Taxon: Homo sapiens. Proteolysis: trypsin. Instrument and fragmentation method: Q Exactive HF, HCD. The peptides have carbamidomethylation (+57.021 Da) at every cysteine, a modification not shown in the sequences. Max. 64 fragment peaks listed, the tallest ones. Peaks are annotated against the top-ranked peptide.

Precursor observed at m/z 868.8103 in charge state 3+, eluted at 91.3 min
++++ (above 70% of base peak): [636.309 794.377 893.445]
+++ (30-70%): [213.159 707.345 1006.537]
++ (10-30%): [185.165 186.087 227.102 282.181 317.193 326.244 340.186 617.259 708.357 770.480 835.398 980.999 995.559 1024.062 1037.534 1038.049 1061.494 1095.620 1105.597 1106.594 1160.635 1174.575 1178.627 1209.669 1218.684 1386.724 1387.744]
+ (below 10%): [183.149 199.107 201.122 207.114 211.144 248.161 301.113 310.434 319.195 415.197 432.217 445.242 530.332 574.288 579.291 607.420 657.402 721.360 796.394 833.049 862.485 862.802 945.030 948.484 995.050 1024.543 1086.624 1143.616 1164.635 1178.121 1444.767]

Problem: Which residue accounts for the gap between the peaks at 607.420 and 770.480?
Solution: With a residue mass of 163.063, tyrosine (Y) matches the gap of 163.060.

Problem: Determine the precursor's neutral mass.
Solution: Subtract 1.00728 from the m/z and multiply the result by 3: 2603.409 Da.

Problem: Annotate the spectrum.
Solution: 183.15 (internal-LP-CO), 185.17 (a2), 199.11 (internal-PE-CO), 211.14 (internal-LP), 213.16 (b2), 227.10 (internal-PE), 282.18 (internal-PIA), 317.19 (y3), 326.24 (b3), 340.19 (internal-PEL), 415.20 (y4-NH3), 432.22 (y4), 445.24 (internal-PIAY), 574.29 (internal-PIAYE), 579.29 (y5), 607.42 (b6), 636.31 (y6), 707.35 (y7), 721.36 (internal-PIAYEF), 770.48 (b7), 794.38 (y8), 862.80 (p-H2O+++), 893.45 (y9), 1006.54 (y10), 1105.60 (y11), 1106.59 (y11 13C), 1143.62 (b10-NH3), 1160.64 (b10), 1218.68 (y12), 1386.72 (b12), 1444.77 (y14)

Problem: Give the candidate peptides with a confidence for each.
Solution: LVLPIAYEFNPELVLVSAGFDAAR
How sure: 99%
Other contenders: none in contention

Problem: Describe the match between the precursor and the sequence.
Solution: The error is +3.5 ppm relative to the theoretical m/z of 868.8073.